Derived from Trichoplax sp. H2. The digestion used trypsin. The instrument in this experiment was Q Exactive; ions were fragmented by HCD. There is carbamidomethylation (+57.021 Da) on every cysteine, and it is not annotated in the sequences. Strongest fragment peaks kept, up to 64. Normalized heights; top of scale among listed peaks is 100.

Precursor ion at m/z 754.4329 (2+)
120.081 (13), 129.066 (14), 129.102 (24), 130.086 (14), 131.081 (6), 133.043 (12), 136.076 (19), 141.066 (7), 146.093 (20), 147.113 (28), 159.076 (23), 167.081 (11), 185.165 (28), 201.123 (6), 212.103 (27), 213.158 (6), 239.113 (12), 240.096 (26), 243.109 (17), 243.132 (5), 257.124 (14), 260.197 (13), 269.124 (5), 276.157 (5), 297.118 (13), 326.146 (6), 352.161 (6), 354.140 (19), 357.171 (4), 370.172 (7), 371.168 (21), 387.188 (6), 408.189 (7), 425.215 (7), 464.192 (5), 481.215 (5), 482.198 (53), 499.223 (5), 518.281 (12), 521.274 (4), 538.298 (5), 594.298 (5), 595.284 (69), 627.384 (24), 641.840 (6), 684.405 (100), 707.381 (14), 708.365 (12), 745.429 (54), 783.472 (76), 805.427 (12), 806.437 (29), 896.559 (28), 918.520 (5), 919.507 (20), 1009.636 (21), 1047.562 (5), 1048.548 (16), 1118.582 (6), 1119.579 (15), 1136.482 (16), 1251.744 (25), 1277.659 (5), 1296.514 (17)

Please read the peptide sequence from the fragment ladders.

The precursor at m/z 754.4329 with charge 2+ has a neutral mass of 1506.851 Da.

The y ladder begins at 19.018 (water plus a proton) and is read from the C-terminus:
y1 147.113: +128.095 = K
y2 260.197: +113.084 = L/I
y? 627.384: +367.187 = a stretch that the mass alone does not identify
y? 684.405: +57.021 = G
y? 783.472: +99.067 = V
y? 896.559: +113.087 = L/I
y? 1009.636: +113.077 = L/I
y? 1251.744: +242.108 = maybe E + L/I, or N + Q; order not shown
From the end of the y ladder to the whole peptide (MH+): 256.11 = a mass that would fit Q + Q

b ladder, starting at 1.007 for a proton, read from the N-terminus:
b2 257.124: +256.117 = a mass that would fit Q + Q
b? 371.168: +114.044 = a mass that would fit N, or G + G
b? 499.223: +128.055 = Q

What the steps support is {256.117}{114.044}QLLVG{367.187}LK; they leave the rest open. Leu and Ile weigh the same, so both are written L.

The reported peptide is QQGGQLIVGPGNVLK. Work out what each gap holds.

The gap of 256.117 is QQ, calculated 256.117.
The gap of 114.044 is GG, calculated 114.043.
The gap of 367.187 is PGNV, calculated 367.186.
The peptide's calculated mass is 1506.852 Da.

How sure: very strong, 99%
Peaks accounted for:
m/z 684.41: y(7)
m/z 783.47: y(8)
m/z 595.28: b(6)-NH3
m/z 745.43: precursor-H2O++
m/z 482.20: b(5)-NH3
m/z 185.17: IV-CO internal
m/z 147.11: y(1)
m/z 896.56: y(9)
m/z 212.10: GPG internal
m/z 240.10: b(2)-NH3
m/z 1251.74: y(13)
m/z 627.38: y(6)
m/z 129.10: y(1)-H2O
m/z 1009.64: y(10)
m/z 371.17: b(4)
m/z 354.14: b(4)-NH3
m/z 243.11: QGG internal
m/z 707.38: b(7)-H2O
m/z 130.09: y(1)-NH3
m/z 257.12: b(2)
m/z 297.12: b(3)-NH3
m/z 260.20: y(2)
m/z 708.37: b(7)-NH3
m/z 239.11: b(2)-H2O
m/z 213.16: IV internal
m/z 326.15: GPGN internal
m/z 594.30: b(6)-H2O
m/z 499.22: b(5)
m/z 481.22: b(5)-H2O
m/z 269.12: PGN internal